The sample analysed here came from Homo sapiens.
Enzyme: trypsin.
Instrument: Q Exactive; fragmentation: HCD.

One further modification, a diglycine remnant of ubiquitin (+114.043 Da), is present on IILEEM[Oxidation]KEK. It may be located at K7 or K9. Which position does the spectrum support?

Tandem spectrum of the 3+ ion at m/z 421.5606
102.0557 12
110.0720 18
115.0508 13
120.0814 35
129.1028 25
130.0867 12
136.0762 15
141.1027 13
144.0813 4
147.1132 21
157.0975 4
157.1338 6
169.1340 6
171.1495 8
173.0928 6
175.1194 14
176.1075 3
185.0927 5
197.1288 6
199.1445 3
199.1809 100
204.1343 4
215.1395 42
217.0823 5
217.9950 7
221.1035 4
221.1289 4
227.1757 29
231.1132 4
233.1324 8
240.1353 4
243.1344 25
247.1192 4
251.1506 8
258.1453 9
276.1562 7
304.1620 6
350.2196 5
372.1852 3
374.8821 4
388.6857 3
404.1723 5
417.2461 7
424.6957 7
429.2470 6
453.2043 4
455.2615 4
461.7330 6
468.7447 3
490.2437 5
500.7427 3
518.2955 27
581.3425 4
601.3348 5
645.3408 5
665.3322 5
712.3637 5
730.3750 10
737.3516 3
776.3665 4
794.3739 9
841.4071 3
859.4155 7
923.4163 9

The modification resides on K7; written in full, IILEEM[Oxidation]K[GG]EK. The modification must be on K7, not on K9, to fit y(1) at 147.1132 and y(2) at 276.1562.

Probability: 99%
Fragment matches: {"y(1)": 147.11, "y(2)": 276.16, "y(3)": 518.30, "y(4)": 665.33, "y(5)": 794.37, "y(6)": 923.42, "b(2)": 227.18, "y(1)-H2O": 129.10, "y(1)-NH3": 130.09, "y(2)-H2O": 258.15, "y(4)-CH4SO": 601.33, "y(5)-CH4SO": 730.38, "y(5)-H2O": 776.37, "y(5)-H2O 2+": 388.69, "y(6)-CH4SO": 859.42, "y(6)-H2O 2+": 453.20, "a(2)": 199.18, "immonium E": 102.06}